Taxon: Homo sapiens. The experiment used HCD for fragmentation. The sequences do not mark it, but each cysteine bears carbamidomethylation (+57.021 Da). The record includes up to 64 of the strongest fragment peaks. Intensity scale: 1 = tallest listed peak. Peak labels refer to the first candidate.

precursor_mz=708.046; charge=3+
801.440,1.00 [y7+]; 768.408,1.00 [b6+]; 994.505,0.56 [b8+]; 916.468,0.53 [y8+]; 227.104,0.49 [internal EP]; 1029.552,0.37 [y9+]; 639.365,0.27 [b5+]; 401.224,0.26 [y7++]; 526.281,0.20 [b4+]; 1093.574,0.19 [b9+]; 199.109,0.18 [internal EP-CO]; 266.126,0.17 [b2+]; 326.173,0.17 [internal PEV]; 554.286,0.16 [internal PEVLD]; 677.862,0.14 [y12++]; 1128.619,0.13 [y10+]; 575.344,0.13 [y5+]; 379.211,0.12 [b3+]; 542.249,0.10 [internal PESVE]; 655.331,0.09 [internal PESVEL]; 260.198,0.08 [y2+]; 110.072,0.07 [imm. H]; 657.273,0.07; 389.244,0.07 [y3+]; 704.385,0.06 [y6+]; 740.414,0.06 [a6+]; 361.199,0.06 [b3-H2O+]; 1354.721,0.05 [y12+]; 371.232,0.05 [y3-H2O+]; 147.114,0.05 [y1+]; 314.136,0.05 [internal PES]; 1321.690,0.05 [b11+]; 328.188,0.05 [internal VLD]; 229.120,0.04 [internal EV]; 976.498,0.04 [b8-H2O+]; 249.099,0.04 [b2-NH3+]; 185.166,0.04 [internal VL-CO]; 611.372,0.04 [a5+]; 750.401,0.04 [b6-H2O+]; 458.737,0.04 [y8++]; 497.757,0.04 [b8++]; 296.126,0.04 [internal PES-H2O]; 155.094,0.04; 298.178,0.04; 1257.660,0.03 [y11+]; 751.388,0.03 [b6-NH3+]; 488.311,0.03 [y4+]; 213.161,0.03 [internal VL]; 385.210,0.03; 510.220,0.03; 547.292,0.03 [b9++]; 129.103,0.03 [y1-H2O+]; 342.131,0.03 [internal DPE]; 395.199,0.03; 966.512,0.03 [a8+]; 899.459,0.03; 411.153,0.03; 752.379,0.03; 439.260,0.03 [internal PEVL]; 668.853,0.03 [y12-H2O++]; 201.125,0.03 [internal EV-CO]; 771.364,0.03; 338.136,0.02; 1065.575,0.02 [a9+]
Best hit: HQLFLEPEVLDPESVELK
Certainty: near certain
Alternatives: none found
Chemical formula: C97H152N22O31
Matched intensity: 95%
Bonds covered: 16 of 17
From protein: Flap endonuclease 1 (FEN1, P39748)
Position in protein: 280-297
Taxon: Homo sapiens